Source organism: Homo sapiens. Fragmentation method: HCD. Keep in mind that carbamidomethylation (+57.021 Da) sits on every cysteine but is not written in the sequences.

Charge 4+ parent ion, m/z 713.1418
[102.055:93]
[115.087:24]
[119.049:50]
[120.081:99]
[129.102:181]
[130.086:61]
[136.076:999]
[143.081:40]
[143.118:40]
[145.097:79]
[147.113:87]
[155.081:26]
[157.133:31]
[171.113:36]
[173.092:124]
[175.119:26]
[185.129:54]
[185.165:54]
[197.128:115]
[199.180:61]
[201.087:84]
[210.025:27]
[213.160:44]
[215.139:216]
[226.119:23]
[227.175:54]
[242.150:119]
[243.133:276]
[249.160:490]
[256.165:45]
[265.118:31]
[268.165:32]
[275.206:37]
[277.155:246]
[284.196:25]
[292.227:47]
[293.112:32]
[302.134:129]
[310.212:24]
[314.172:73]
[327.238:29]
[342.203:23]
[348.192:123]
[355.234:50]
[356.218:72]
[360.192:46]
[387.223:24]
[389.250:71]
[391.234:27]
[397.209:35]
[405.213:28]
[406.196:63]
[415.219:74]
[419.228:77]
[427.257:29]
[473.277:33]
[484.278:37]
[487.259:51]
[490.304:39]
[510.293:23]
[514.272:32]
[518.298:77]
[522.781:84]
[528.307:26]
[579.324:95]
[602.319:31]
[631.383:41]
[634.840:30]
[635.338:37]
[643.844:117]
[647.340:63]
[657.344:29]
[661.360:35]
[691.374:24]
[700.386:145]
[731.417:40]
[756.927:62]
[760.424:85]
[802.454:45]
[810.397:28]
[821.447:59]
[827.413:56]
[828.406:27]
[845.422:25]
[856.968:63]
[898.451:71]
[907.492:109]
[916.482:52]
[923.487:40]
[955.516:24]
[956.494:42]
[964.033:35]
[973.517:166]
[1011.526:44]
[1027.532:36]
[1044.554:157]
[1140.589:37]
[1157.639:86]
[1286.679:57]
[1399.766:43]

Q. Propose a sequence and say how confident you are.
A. YLAAVLEYLTAEILELAGNAARDNKK
Est. probability: 99%

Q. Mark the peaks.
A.
- 147.113: y1
- 275.206: y2
- 389.250: y3
- 731.417: y6
- 802.454: y7
- 973.517: y9
- 487.259: y9^2
- 1044.554: y10
- 522.781: y10^2
- 1157.639: y11
- 579.324: y11^2
- 1286.679: y12
- 643.844: y12^2
- 1399.766: y13
- 700.386: y13^2
- 756.927: y14^2
- 821.447: y15^2
- 856.968: y16^2
- 907.492: y17^2
- 964.033: y18^2
- 277.155: b2
- 348.192: b3
- 419.228: b4
- 518.298: b5
- 631.383: b6
- 760.424: b7
- 923.487: b8
- 129.102: y1-H2O
- 130.086: y1-NH3
- 955.516: y9-H2O
- 956.494: y9-NH3
- 1027.532: y10-NH3
- 514.272: y10-NH3^2
- 634.840: y12-H2O^2
- 691.374: y13-H2O^2
- 249.160: a2
- 391.234: a4
- 490.304: a5
- 115.087: internal-AA-CO
- 143.081: internal-AA
- 143.118: internal-AV-CO
- 145.097: internal-TA-CO
- 155.081: internal-TA-H2O
- 157.133: internal-LA-CO
- 171.113: internal-AV
- 173.092: internal-TA
- 185.129: internal-LA
- 185.165: internal-VL-CO
- 197.128: internal-LT-H2O
- 199.180: internal-IL-CO
- 201.087: internal-AE
- 213.160: internal-VL
- 215.139: internal-LT
- 227.175: internal-IL
- 242.150: internal-AAV
- 243.133: internal-LE
- 256.165: internal-LAA
- 265.118: internal-EY-CO
- 284.196: internal-AVL
- 293.112: internal-EY
- 302.134: internal-TAE
- 314.172: internal-AEI
- 342.203: internal-VLE
- 355.234: internal-LAAV
- 356.218: internal-EIL
- 406.196: internal-LEY
- 415.219: internal-LTAE
- 427.257: internal-AEIL
- 102.055: imm. E
- 136.076: imm. Y
- 635.338: y12-H2O^2 13C